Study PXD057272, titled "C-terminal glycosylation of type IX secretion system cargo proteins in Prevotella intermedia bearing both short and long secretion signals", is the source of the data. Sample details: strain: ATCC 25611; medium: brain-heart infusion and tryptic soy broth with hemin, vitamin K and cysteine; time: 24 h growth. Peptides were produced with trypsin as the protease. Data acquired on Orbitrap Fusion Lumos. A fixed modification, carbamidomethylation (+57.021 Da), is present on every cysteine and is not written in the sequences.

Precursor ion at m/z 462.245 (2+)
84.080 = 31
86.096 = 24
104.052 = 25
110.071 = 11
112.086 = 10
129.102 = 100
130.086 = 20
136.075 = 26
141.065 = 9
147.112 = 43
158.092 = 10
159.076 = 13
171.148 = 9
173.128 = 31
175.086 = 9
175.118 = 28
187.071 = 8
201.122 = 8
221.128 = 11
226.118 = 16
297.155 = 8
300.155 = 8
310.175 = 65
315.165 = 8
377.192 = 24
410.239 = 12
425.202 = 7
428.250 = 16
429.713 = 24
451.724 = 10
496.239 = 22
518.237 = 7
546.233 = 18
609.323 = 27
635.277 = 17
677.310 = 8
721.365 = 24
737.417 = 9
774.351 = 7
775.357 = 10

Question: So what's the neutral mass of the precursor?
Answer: First m/z − 1.00728, then × 2: 922.475 Da.

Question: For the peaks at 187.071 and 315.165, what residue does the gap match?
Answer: Observed 128.094, residue mass 128.095, matched to lysine (K).

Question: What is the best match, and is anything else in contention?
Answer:
- ADKIADYK 0.99

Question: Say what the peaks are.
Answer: y(1) at 147.112, y(2) at 310.175, y(3) at 425.202, y(4) at 496.239, y(5) at 609.323, y(6) at 737.417, b(2) at 187.071, b(3) at 315.165, b(4) at 428.250, y(1)-H2O at 129.102, y(1)-NH3 at 130.086, b(3)-H2O at 297.155, b(4)-H2O at 410.239, a(2) at 159.076, internal IAD at 300.155, Imm-K-NH3 at 84.080, Imm-L/I at 86.096, Imm-Y at 136.075

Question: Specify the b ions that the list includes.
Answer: b2, b3 and b4.